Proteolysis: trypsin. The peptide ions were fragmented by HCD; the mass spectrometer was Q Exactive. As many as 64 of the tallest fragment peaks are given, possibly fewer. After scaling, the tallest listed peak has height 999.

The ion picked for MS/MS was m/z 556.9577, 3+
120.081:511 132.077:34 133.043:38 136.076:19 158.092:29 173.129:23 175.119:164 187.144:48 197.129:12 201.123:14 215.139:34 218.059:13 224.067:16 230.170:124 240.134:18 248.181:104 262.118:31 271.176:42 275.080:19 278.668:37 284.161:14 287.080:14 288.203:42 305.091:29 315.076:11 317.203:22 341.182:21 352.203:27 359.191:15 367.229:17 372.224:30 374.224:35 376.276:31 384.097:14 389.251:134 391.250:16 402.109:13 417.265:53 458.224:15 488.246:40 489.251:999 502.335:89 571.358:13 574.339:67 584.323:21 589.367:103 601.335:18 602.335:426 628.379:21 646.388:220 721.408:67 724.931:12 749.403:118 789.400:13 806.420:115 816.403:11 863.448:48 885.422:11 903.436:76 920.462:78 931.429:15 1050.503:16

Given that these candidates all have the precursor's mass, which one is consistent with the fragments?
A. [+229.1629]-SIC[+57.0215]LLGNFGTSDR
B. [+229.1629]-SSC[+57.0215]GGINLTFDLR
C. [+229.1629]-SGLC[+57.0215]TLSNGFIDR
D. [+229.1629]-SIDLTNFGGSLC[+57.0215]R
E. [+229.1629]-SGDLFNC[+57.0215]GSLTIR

Candidate E. Matched ions (b and y): 2 for A, 3 for B, 3 for C, 2 for D and 14 for E.

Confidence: confident
Labelled peaks:
mz,ion
120.081,immonium F
133.043,immonium C(cam)
158.092,y1-NH3
173.129,int SL-CO
175.119,y1
187.144,int LT-CO
197.129,int LT-H2O
201.123,int SL
215.139,int LT
218.059,int C[+57.0215]G
230.170,cleaved tag
262.118,int FN
271.176,y2-NH3
275.080,int NC[+57.0215]
287.080,int C[+57.0215]GS-H2O
288.203,y2
305.091,int C[+57.0215]GS
317.203,b1
359.191,int GSLT
372.224,y3-NH3
374.224,b2
389.251,y3
489.251,b3
502.335,y4
571.358,y5-H2O
574.339,a4
584.323,b4-H2O
589.367,y5
602.335,b4
628.379,y6-H2O
646.388,y6
721.408,a5
749.403,b5
789.400,y7-NH3
806.420,y7
863.448,b6
903.436,y8-NH3
920.462,y8
1050.503,y9-NH3